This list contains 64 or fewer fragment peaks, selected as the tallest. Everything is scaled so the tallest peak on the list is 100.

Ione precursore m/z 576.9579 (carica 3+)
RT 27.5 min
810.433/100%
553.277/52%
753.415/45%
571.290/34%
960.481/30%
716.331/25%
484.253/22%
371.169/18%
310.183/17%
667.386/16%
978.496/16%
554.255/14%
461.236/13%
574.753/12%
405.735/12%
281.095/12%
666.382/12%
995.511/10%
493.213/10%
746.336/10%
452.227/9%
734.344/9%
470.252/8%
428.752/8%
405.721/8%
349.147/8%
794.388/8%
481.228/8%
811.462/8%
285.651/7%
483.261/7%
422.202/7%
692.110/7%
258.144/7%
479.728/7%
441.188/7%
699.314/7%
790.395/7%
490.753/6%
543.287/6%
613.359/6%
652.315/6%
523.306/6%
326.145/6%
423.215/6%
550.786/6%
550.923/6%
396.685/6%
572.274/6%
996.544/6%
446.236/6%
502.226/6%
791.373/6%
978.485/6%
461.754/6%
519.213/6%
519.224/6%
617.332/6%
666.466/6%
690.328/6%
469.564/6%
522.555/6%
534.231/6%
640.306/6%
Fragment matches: 666.382 -> y6, 753.415 -> y7 +S, 810.433 -> y8 +G, 405.721 -> y8 2+, 995.511 -> y10 +GQ, 371.169 -> b3 +QNQ, 484.253 -> b4 +I, 571.290 -> b5 +S, 734.344 -> b6 +Y, 791.373 -> b7 +G, 461.236 -> y9-NH3 2+, 978.485 -> y10-NH3, 553.277 -> b5-H2O, 554.255 -> b5-NH3, 716.331 -> b6-H2O, 543.287 -> a5, 258.144 -> int(GTV)
Leading candidate: QNQISYGQGSGTVVYK (confidence 0.99)
Formula: C75H117N21O26 | Calculated monoisotopic mass: 1727.8479 Da | Mass error: +2.3 ppm | Backbone bonds with an ion: 8 of 15 | Protein: Olfactomedin 4 (OLFM4, F1MVJ8) | Precursor neutral mass: 1727.852 Da

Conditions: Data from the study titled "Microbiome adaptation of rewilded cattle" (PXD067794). This one is from Bos taurus. Sample conditions: material: feces; setting: rewilded free-ranging herd, forest and coastal foraging; extract: microbial cell protein, in-gel tryptic digest. Proteins were subjected to digestion with trypsin. The mass spectrometer was timsTOF Pro.